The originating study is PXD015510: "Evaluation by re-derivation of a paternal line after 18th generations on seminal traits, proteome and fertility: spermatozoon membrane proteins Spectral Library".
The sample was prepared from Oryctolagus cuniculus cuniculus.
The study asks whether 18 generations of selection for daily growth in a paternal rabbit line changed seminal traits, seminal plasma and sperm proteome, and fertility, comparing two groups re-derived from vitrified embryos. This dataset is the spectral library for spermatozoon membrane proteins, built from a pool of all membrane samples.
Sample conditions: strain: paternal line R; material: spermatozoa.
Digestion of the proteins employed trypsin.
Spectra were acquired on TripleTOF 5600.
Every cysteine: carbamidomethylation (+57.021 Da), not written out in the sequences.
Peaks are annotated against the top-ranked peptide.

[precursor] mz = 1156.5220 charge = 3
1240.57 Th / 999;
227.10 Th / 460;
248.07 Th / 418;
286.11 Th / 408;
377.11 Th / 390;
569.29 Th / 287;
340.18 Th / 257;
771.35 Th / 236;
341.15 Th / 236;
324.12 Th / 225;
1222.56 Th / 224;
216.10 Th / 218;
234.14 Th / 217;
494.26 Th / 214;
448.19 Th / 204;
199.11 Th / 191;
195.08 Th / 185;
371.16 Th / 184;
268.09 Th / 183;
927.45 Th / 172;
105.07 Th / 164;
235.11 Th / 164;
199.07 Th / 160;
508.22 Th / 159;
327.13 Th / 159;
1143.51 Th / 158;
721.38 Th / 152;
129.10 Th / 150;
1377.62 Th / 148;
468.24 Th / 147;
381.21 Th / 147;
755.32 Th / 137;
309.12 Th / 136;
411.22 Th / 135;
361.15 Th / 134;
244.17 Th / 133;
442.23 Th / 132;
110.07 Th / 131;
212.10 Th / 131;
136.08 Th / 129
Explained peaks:
110.07: immonium H
129.10: y1-H2O+
136.08: immonium Y
199.11: PE-CO internal
212.10: NP internal
216.10: SQ internal
227.10: PE internal
234.14: y2+
248.07: b2+
340.18: PEL internal
371.16: PSEG internal
377.11: b3+
381.21: y3+
468.24: y4+
569.29: y5+
771.35: y7+
927.45: y9+
1143.51: y11+
1222.56: y12-H2O+
1240.57: y12+
1377.62: y13+
Best candidate: SCESQYSINPELATLSYFHPSEGVSDTSFSK (fairly high)
Calculated mass: 3466.5511 Da; Precursor mass error: -2.0 ppm; Protein: Equatorin (EQTN, G1TE70); Position in protein: 375-405; Species: Oryctolagus cuniculus; Neutral mass: 3466.544 Da; Stretches of unproven order: S1-C2, S4-F18, S21-E22, G23-V24, S25-D26, S30-K31